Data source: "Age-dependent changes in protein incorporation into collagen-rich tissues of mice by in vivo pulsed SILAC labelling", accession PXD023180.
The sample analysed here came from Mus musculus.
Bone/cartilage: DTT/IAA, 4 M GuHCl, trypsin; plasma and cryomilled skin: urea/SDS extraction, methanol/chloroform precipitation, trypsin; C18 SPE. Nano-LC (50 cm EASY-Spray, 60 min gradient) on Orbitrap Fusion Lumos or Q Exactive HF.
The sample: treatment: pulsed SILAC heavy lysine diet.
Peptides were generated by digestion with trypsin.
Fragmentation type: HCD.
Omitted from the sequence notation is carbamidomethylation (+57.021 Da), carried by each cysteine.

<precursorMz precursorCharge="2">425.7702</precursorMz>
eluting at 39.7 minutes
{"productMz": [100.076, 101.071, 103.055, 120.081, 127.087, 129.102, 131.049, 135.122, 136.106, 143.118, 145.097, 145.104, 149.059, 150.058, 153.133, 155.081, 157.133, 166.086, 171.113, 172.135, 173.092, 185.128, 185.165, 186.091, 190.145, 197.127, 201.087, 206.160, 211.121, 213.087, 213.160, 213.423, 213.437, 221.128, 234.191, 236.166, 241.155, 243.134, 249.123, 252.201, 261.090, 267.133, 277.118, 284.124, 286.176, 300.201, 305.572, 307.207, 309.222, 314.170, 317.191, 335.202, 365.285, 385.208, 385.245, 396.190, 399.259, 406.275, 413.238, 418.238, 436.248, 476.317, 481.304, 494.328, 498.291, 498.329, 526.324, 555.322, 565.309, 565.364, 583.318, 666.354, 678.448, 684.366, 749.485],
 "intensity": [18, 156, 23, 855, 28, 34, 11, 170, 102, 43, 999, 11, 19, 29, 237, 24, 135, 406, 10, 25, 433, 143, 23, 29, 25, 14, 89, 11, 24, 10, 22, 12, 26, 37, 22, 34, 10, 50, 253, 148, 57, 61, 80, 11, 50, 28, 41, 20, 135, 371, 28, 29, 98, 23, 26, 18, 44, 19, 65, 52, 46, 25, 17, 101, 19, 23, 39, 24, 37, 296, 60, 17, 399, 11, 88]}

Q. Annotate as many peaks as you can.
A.
ion	m/z
y(1)	153.133
y(2)	252.201
y(3)	365.285
y(4)	494.328
y(5)	565.364
b(2)	185.128
b(3)	286.176
y(1)-H2O	135.122
y(1)-NH3	136.106
y(2)-H2O	234.191
y(4)-H2O	476.317
a(2)	157.133

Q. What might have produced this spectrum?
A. ALTAEIVK[Label:13C(6)] (confidence 99%)

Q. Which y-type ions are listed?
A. y1, y2, y3, y4 and y5.

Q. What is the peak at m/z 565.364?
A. m/z 565.364 corresponds to y(5), i.e. the last 5 residues (AEIVK), charge 1+.